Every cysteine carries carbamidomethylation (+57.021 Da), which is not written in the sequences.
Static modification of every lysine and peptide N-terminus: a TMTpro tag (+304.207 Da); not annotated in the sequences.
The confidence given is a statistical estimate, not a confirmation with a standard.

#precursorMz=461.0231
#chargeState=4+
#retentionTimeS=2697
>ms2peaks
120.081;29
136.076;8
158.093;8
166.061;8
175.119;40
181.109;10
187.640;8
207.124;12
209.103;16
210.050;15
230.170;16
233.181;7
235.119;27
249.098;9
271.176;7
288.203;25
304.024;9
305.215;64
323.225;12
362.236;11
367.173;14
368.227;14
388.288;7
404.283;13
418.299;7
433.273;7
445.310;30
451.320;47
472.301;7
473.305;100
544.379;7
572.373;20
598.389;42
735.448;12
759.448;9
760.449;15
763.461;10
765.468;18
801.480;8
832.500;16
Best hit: PAVTQHAPHFK
Certainty: 99%
PTMs: only the fixed ones; Calculated monoisotopic mass: 1840.0605 Da; Error: +1.5 ppm; Explained intensity: 63%; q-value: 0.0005; From protein: Thioredoxin-dependent peroxide reductase, mitochondrial (Prdx3, Q9Z0V6); Location: 64-74; Precursor neutral mass: 1840.063 Da; Termini: one end was not made by the enzyme
Identified fragments:
mz,ion
120.081,imm(F)
181.109,int HA-CO
207.124,int PH-CO
209.103,int HA
235.119,int PH
305.215,whole tag
367.173,int TQH
368.227,y3++
445.310,a2
451.320,y1
473.305,b2
544.379,a3
572.373,b3
598.389,y2
735.448,y3
801.480,b5
832.500,y4

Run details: Sample origin: Rattus norvegicus. Sample conditions: strain: Wistar (RjHan:WI), male; material: liver; fraction: 1. Proteins were proteolysed with trypsin. Fragmentation: HCD; instrument: Q Exactive HF.